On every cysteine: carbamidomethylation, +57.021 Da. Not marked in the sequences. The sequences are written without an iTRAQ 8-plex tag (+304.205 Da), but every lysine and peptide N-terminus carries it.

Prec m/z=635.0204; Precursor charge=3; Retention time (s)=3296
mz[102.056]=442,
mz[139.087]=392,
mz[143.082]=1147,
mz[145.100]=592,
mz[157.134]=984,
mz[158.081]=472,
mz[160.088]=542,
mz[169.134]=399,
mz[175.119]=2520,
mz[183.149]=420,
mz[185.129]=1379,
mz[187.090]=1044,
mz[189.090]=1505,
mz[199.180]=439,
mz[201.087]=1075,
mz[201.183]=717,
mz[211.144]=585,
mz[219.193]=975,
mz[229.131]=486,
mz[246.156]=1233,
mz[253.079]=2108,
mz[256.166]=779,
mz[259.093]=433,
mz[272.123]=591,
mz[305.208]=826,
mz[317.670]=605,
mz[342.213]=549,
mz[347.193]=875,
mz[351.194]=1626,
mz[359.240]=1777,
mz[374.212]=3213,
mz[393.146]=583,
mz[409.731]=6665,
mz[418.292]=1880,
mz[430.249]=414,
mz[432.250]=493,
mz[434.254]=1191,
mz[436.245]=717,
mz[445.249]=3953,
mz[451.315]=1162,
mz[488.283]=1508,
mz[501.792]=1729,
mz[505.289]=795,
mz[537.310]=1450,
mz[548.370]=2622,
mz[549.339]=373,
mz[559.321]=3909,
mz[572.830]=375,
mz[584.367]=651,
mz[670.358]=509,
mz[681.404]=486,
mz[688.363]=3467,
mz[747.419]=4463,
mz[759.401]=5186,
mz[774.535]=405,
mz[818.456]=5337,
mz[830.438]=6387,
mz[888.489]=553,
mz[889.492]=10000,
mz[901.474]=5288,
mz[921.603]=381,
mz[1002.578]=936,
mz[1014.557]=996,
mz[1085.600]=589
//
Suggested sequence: EAELAALAAAEAELAR (99%)
Cleavages seen: 14 of 15; Precursor neutral mass: 1902.039 Da; Specificity: one end was not made by the enzyme
Peak annotations: 175.119 [y1], 246.156 [y2], 359.240 [y3], 488.283 [y4], 559.321 [y5], 688.363 [y6], 759.401 [y7], 830.438 [y8], 901.474 [y9], 1014.557 [y10], 1085.600 [y11], 434.254 [b1], 505.289 [b2], 747.419 [b4], 818.456 [b5], 889.492 [b6], 1002.578 [b7], 229.131 [y2-17], 342.213 [y3-17], 670.358 [y6-18], 143.082 [internal AA], 157.134 [internal LA-28], 185.129 [internal LA], 201.087 [internal AE], 256.166 [internal LAA], 272.123 [internal AAE], 102.056 [imm E]

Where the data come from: Taxon: Penaeus vannamei. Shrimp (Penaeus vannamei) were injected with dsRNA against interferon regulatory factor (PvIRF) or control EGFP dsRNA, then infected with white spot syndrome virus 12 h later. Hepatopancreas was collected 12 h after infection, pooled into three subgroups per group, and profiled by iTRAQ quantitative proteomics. Conditions of this sample: material: hepatopancreas; treatment: white spot syndrome virus infection; time: 12 h post infection. Cleavage enzyme: trypsin. The spectra were recorded on Q Exactive HF.